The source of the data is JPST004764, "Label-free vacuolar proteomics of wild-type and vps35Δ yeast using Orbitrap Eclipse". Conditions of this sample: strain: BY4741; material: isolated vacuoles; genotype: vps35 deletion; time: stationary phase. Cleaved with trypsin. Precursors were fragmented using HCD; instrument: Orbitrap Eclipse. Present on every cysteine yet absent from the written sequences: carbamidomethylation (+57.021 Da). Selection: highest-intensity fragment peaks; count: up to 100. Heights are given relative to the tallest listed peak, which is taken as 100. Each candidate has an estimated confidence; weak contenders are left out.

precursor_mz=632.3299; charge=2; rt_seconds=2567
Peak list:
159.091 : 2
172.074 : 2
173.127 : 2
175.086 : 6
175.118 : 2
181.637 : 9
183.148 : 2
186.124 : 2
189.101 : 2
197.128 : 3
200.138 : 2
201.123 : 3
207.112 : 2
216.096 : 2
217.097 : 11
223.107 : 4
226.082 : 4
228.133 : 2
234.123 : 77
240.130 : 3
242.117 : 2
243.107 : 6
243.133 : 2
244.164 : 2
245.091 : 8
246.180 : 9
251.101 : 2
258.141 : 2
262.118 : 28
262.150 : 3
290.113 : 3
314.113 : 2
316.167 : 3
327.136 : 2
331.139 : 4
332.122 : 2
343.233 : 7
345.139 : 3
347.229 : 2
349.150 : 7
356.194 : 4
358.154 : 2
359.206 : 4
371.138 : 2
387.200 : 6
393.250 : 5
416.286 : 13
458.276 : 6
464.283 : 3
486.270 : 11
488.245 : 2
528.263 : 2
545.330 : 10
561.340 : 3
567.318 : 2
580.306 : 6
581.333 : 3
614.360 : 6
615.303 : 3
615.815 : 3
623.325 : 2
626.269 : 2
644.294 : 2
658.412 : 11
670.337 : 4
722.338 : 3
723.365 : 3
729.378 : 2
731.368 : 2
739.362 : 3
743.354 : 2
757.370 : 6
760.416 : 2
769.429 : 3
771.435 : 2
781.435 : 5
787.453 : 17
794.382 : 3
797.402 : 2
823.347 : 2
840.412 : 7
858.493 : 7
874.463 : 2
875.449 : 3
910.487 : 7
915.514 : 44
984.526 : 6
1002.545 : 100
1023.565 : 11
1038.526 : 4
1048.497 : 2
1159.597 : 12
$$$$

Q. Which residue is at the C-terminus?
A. The residue is lysine (K).

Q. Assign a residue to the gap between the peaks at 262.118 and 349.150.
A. A residue mass of 87.032, that of serine (S), matches the observed gap of 87.032.

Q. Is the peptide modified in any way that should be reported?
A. No.

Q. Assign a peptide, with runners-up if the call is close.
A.
1) NFSGAEIEGLVK	0.99

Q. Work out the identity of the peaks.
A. 246.180 -> y2 +VK | 416.286 -> y4 +GL | 545.330 -> y5 +E | 658.412 -> y6 +I | 787.453 -> y7 +E | 858.493 -> y8 +A | 915.514 -> y9 +G | 1002.545 -> y10 +S | 262.118 -> b2 +NF | 349.150 -> b3 +S | 984.526 -> y10-H2O | 245.091 -> b2-NH3 | 331.139 -> b3-H2O | 332.122 -> b3-NH3 | 234.123 -> a2 | 623.325 -> parent-H2O++ | 216.096 -> int(SGA) | 243.133 -> int(EI) | 345.139 -> int(SGAE)

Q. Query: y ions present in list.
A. y2, y4, y5, y6, y7, y8, y9 and y10.

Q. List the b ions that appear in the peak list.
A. b2 and b3.

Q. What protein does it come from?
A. Vesicular-fusion protein SEC18 (SEC18, P18759), residues 456 to 467.

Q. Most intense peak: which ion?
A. The peak at m/z 1002.545 is the ion y10, which here means the last 10 residues (SGAEIEGLVK), charge 1+.